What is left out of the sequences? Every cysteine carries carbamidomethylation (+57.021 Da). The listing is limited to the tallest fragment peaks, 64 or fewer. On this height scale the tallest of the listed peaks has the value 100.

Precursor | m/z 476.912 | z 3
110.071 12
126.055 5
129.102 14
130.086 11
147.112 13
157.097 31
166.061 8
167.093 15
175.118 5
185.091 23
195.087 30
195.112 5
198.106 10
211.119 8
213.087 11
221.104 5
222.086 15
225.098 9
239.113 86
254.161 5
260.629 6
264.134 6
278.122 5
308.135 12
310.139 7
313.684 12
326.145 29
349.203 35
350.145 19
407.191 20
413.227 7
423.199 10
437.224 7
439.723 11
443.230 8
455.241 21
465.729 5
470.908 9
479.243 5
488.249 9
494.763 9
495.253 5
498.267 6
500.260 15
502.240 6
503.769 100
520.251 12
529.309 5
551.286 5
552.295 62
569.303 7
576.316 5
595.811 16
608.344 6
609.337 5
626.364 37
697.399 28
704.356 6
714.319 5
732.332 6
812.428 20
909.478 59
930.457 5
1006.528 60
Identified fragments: {"147.112": "y1", "529.309": "y4", "626.364": "y5", "313.684": "y5^2", "697.399": "y6", "349.203": "y6^2", "812.428": "y7", "909.478": "y8", "455.241": "y8^2", "1006.528": "y9", "503.769": "y9^2", "552.295": "y10^2", "595.811": "y11^2", "443.230": "y12^3", "239.113": "b2", "326.145": "b3", "423.199": "b4", "520.251": "b5", "260.629": "b5^2", "732.332": "b7", "129.102": "y1-H2O", "130.086": "y1-NH3", "608.344": "y5-H2O", "609.337": "y5-NH3", "494.763": "y9-H2O^2", "495.253": "y9-NH3^2", "221.104": "b2-H2O", "308.135": "b3-H2O", "502.240": "b5-H2O", "714.319": "b7-H2O", "211.119": "a2", "470.908": "prec-H2O^3", "157.097": "int. SP-CO", "185.091": "int. SP", "195.112": "int. PP", "213.087": "int. PD", "225.098": "int. HS", "254.161": "int. PR", "310.139": "int. PPD", "407.191": "int. PPPD", "110.071": "imm. H"}
Proposed peptide: THSPPPDAPRPEK
Posterior probability: 0.99
Chemical formula: C62H97N19O20 | Calculated mass: 1427.7157 Da | Precursor neutral mass: 1427.714 Da

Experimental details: The sample: run type: standard. Spectra were acquired by HCD fragmentation. No biological sample was used; the peptides were synthesised.